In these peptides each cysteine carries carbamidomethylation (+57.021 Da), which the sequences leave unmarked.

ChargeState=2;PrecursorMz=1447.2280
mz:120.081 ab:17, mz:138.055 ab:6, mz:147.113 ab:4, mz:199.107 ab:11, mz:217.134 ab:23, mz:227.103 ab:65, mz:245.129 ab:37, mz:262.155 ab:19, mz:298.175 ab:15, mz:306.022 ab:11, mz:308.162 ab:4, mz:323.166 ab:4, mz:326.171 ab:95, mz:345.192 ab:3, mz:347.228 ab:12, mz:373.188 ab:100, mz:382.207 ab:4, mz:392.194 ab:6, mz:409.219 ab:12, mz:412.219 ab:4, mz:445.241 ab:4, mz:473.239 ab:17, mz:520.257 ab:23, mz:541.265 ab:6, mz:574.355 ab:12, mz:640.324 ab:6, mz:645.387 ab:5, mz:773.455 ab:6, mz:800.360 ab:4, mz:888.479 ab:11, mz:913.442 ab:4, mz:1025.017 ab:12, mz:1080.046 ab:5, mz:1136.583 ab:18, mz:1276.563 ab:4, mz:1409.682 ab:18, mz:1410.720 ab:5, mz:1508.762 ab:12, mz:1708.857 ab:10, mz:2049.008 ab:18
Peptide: (+26.02)-EAVFPFQPGSVAEVCITFDQANLTVK
P(correct): 90%
Calculated mass: 2892.4368 Da
Error: +1.6 ppm
Share of listed intensity explained: 87%
Bonds covered: 14 of 25
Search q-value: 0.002
Protein's organism: Homo sapiens
Order taken from the database: E1-A2, P5-Q7, P8-V11, A12-E13, C15-I16, T17-F18, N22-L23, T24-V25
Labelled peaks:
373.188 → PFQ internal
326.171 → b(3)
227.103 → b(2)
245.129 → FP internal
217.134 → FP-28 internal
520.257 → FPFQ internal
1409.682 → y(12)
1136.583 → y(10)
2049.008 → y(19)
473.239 → b(4)
120.081 → imm. F
298.175 → a(3)
1025.017 → y(19)(2+)
1508.762 → y(13)
574.355 → y(5)
347.228 → y(3)
888.479 → y(8)
199.107 → a(2)
1708.857 → y(15)
392.194 → FPF internal
773.455 → y(7)
645.387 → y(6)
1080.046 → y(20)-18(2+)
147.113 → y(1)
308.162 → b(3)-18
445.241 → a(4)
412.219 → PGSVA internal

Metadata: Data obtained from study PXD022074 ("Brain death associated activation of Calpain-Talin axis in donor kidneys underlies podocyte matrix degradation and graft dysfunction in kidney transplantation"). Taxonomy: Homo sapiens. Proteolysis: trypsin. Instrument | Q Exactive HF.